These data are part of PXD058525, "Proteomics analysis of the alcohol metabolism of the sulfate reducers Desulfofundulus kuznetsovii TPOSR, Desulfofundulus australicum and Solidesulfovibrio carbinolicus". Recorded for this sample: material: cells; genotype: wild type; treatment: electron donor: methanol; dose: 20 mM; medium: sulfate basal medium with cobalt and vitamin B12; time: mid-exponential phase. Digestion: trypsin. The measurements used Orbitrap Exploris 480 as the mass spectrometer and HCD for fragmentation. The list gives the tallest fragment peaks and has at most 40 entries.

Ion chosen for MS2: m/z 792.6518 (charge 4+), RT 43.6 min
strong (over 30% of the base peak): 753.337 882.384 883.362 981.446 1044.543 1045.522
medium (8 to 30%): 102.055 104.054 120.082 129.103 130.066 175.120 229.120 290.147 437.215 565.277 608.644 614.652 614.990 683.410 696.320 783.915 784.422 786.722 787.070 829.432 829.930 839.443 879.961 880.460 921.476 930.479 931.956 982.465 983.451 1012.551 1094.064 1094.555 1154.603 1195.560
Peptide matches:
1) VGKEGVITVEEAKGMETTLDVVEGMQFDR | 0.99
Formula: C135H223N35O48S2; Theoretical neutral mass: 3166.5526 Da; Error: +8.0 ppm; Share of listed intensity explained: 66%; Backbone bonds with an ion: 15 of 28; From protein: Chaperonin GroEL (groL, A0A4V0YRB5); Residues: 169-197; Precursor neutral mass: 3166.578 Da; Order not fixed by the main ion series: V1-I7, T8-E10, E11-E16
Ion assignments: 102.055: imm. E; 104.054: imm. M; 120.082: imm. F; 129.103: a2+; 175.120: y1+; 229.120: int(VE); 290.147: y2+; 437.215: y3+; 565.277: y4+; 683.410: b7+; 696.320: y5+; 753.337: y6+; 829.432: b16++; 879.961: b17++; 880.460: b17++ iso1; 882.384: y7+; 921.476: b18-H2O++; 930.479: b18++; 981.446: y8+; 1012.551: b10+; 1044.543: b20++; 1094.064: b21++; 1195.560: y10+